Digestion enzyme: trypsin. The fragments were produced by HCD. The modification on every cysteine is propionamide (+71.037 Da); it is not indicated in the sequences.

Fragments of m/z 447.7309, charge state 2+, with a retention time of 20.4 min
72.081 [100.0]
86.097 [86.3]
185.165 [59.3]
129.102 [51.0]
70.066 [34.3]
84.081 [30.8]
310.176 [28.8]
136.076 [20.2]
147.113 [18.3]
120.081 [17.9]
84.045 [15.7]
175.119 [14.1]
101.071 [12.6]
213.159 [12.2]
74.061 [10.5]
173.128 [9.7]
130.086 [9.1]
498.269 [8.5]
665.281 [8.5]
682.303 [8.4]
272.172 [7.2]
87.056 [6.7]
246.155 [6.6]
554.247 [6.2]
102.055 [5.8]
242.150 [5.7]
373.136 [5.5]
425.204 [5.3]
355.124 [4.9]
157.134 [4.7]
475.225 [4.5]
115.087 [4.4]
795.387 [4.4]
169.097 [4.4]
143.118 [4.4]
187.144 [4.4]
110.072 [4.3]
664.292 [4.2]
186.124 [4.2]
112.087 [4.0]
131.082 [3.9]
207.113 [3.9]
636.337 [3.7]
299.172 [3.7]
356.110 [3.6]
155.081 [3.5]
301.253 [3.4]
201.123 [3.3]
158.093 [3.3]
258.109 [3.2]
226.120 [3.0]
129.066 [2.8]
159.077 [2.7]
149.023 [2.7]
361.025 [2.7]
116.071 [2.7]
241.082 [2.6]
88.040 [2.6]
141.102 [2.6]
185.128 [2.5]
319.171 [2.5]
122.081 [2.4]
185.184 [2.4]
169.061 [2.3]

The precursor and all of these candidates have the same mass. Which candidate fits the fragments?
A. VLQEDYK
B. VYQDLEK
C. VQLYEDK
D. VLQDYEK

The answer is A.

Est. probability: 99%
Explained peaks: 147.11 y(1) +K, 310.18 y(2) +Y, 425.20 y(3) +D, 554.25 y(4) +E, 682.30 y(5) +Q, 795.39 y(6) +L, 213.16 b(2) +VL, 129.10 y(1)-H2O, 130.09 y(1)-NH3, 664.29 y(5)-H2O, 665.28 y(5)-NH3, 185.17 a(2), 242.15 int. LQ, 258.11 int. QE, 355.12 int. QED-H2O, 373.14 int. QED, 72.08 imm. V, 84.05 imm. E-H2O, 84.08 imm. K-NH3, 86.10 imm. L/I, 88.04 imm. D, 101.07 imm. Q, 102.06 imm. E, 136.08 imm. Y